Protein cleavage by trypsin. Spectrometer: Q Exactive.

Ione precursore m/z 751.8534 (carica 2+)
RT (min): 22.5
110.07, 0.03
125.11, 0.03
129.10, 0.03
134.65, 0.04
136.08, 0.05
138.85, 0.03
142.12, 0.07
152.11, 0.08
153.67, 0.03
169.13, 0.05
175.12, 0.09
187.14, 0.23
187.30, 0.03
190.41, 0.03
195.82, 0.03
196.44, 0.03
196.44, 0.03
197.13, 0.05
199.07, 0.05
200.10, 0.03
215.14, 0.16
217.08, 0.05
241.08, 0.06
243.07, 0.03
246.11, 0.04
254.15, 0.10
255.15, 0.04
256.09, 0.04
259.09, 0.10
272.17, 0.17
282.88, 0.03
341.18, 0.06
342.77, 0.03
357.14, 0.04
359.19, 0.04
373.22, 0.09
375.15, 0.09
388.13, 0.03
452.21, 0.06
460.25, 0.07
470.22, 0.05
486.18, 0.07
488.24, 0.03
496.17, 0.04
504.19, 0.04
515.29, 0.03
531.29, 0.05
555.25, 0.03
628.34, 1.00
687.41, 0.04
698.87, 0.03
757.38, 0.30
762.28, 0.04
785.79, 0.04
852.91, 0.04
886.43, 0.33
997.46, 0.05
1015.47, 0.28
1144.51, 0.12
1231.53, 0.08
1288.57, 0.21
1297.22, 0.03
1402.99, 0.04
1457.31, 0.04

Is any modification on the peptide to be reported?
None to report.

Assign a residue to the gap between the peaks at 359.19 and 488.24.
Here the gap is 129.05, a match for glutamate (E) with its residue mass of 129.04.

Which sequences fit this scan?
LTGSEEEEPASTPR (0.99)

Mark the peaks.
175.12 y1; 187.14 a2; 197.13 b2-18; 199.07 internal SE-18; 215.14 b2; 217.08 internal SE; 241.08 internal EE-18; 246.11 internal TGS; 254.15 b3-18; 255.15 y2-17; 259.09 internal EE; 272.17 y2; 341.18 b4-18; 359.19 b4; 373.22 y3; 375.15 internal TGSE; 388.13 internal EEE; 460.25 y4; 470.22 b5-18; 488.24 b5; 531.29 y5; 628.34 y6; 757.38 y7; 886.43 y8; 997.46 y9-18; 1015.47 y9; 1144.51 y10; 1231.53 b12; 1288.57 y12

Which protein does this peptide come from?
Nucleoporin 160 (NUP160, A0A671XY80), residues 936 to 949.

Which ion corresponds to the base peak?
At m/z 628.34 the ion is y6, which denotes the last 6 residues (PASTPR), charge 1+.

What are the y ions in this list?
y1, y2, y3, y4, y5, y6, y7, y8, y9, y10 and y12.

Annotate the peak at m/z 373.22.
The ion observed at m/z 373.22 is y3. It represents the last 3 residues (TPR), charge 1+.